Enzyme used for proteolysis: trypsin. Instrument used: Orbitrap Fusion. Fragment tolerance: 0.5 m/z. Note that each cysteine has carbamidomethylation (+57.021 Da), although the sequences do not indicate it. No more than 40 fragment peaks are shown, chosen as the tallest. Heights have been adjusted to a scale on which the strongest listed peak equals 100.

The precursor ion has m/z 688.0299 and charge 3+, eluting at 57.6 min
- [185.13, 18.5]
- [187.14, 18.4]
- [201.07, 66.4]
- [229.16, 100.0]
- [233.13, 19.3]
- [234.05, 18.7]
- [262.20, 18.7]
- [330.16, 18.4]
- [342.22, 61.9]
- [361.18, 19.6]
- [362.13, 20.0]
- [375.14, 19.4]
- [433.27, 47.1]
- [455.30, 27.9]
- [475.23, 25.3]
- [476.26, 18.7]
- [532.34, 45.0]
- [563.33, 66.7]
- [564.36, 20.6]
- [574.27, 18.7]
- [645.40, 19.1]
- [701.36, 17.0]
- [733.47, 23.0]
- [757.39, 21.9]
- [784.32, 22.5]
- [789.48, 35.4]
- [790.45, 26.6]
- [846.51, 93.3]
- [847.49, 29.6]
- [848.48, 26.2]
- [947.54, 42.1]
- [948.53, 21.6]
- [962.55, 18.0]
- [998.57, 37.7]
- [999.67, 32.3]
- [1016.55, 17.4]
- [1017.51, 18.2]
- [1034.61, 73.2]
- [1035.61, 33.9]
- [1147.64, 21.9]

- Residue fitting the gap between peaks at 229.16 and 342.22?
  Taking the difference yields 113.06, in agreement with leucine or isoleucine (L/I), residue mass 113.08.

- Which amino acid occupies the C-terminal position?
  Residue: lysine (K).

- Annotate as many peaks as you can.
  433.27 (y4); 532.34 (y5); 645.40 (y6); 789.48 (y8); 846.51 (y9); 947.54 (y10); 1034.61 (y11); 1147.64 (y12); 574.27 (y12++); 229.16 (b2); 342.22 (b3); 455.30 (b4); 784.32 (b7); 1016.55 (y11-H2O); 1017.51 (y11-NH3); 201.07 (a2); 847.49 (y9 isotope); 948.53 (y10 isotope); 1035.61 (y11 isotope)

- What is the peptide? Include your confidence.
  DLILVDDMISTGGSIVNATK - 0.99

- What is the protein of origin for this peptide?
  Ribose-phosphate pyrophosphokinase (Nmar_1774, A9A3X0), residues 214 to 233.

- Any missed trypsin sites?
  Zero.

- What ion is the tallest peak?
  The ion b2 accounts for m/z 229.16: the first 2 residues (DL), charge 1+.

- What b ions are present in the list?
  b2, b3, b4 and b7.